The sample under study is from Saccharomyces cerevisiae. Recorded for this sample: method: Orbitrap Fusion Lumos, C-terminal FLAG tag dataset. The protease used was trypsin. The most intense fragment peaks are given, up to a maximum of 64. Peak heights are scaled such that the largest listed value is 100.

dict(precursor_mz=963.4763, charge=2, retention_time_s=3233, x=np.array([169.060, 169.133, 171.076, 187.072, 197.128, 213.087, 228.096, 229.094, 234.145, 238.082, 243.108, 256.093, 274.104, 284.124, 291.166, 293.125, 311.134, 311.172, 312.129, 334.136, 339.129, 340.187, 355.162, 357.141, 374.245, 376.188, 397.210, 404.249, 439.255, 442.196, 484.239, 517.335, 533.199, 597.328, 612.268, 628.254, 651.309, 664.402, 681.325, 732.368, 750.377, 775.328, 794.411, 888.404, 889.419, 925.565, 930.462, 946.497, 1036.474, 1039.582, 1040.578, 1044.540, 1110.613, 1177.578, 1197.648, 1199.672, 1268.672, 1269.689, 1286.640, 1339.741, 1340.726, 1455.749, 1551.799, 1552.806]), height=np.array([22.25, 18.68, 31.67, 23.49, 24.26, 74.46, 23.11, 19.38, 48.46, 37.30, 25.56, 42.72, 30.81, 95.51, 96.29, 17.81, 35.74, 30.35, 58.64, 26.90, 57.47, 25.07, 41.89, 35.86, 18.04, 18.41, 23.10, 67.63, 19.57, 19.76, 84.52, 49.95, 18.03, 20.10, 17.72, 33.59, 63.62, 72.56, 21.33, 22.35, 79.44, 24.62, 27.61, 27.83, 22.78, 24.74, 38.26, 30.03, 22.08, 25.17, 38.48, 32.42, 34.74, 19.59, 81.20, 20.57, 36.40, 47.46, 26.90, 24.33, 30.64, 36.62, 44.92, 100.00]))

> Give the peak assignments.
169.060 (b2-18); 187.072 (b2); 234.145 (y2); 256.093 (b3-18); 274.104 (b3); 284.124 (int. PDA); 291.166 (y3); 355.162 (int. PDAA); 357.141 (b4-18); 374.245 (int. IFL); 376.188 (int. DFI); 404.249 (y4); 442.196 (int. PDAAS); 517.335 (y5); 664.402 (y6); 1039.582 (y9); 1110.613 (y10); 1197.648 (y11); 1551.799 (y15)

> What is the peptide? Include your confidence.
EGSTPDAASADFIFLIGSK
Chance of being right: 99%

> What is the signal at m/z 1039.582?
m/z 1039.582: y9, the last 9 residues (DFIFLIGSK), charge 1+.

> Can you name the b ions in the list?
b2 and b3.